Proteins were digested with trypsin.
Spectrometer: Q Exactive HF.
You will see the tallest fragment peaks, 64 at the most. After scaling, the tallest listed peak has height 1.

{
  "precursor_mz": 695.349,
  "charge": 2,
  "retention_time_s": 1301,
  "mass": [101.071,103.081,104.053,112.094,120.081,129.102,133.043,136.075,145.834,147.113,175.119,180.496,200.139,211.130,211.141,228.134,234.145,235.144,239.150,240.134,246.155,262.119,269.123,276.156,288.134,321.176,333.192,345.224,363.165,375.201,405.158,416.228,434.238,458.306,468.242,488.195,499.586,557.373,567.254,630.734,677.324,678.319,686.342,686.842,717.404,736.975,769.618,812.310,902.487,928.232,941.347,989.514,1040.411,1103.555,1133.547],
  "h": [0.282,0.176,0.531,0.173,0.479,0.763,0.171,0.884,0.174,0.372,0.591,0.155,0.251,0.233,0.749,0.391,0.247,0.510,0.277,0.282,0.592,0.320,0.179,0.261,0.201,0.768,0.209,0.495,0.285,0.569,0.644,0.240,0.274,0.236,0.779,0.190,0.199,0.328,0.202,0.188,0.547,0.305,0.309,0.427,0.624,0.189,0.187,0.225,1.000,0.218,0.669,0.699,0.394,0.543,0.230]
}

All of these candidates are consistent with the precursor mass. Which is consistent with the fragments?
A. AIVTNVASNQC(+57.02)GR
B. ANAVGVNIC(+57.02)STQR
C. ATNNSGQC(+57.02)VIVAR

Candidate C.

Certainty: 99%
Assigned peaks: 101.071 is imm Q; 133.043 is imm C(cam); 175.119 is y1; 246.155 is y2; 269.123 is b3-H2O; 345.224 is y3; 458.306 is y4; 557.373 is y5; 686.342 is parent-H2O 2+; 686.842 is parent-H2O 2+ 13C; 717.404 is y6; 902.487 is y8; 989.514 is y9; 1103.555 is y10